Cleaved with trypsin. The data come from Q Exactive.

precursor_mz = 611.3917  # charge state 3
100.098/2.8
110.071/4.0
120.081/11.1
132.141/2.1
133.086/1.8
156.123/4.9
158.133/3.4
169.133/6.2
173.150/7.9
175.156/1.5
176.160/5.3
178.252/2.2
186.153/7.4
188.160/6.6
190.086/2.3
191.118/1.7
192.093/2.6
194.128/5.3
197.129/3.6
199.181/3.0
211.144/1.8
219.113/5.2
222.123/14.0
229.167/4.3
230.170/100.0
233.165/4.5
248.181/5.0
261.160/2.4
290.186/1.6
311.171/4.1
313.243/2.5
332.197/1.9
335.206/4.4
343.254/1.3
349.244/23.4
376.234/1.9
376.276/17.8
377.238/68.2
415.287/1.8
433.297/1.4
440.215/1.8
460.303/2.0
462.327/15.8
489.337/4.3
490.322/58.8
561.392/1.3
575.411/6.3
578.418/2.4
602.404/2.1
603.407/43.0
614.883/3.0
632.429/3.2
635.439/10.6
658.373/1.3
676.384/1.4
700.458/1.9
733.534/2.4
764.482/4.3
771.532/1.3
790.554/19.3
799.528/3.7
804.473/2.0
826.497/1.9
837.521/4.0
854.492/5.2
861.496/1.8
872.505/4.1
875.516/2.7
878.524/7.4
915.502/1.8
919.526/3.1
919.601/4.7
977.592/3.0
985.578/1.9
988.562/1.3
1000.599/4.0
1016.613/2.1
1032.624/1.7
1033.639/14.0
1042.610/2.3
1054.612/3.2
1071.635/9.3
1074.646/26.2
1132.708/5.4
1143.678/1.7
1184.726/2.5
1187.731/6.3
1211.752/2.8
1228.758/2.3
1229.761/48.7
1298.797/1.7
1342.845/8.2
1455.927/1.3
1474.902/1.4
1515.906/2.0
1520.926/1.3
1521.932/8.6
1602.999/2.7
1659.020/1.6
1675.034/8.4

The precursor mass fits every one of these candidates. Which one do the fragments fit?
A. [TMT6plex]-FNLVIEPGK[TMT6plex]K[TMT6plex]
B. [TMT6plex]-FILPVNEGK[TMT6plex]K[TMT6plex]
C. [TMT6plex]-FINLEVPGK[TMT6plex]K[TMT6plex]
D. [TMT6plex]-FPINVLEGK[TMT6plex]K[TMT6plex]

Choice B, [TMT6plex]-FILPVNEGK[TMT6plex]K[TMT6plex].

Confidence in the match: 0.99
What each peak is: {"120.081": "F immonium", "169.133": "PV-28 internal", "197.129": "PV internal", "211.144": "LP internal", "230.170": "tag ion", "311.171": "PVN internal", "349.244": "a1", "376.276": "y1", "377.238": "b1", "415.287": "GK[TMT6plex] internal", "440.215": "PVNE internal", "460.303": "y4^2+", "462.327": "a2", "490.322": "b2", "575.411": "a3", "603.407": "b3", "658.373": "NEGK[TMT6plex] internal", "700.458": "b4", "733.534": "y2", "771.532": "a5", "790.554": "y3", "799.528": "b5", "854.492": "PVNEGK[TMT6plex] internal", "919.601": "y4", "1016.613": "y5-17", "1033.639": "y5", "1042.610": "b7", "1132.708": "y6", "1211.752": "y7-18", "1229.761": "y7", "1342.845": "y8", "1455.927": "y9"}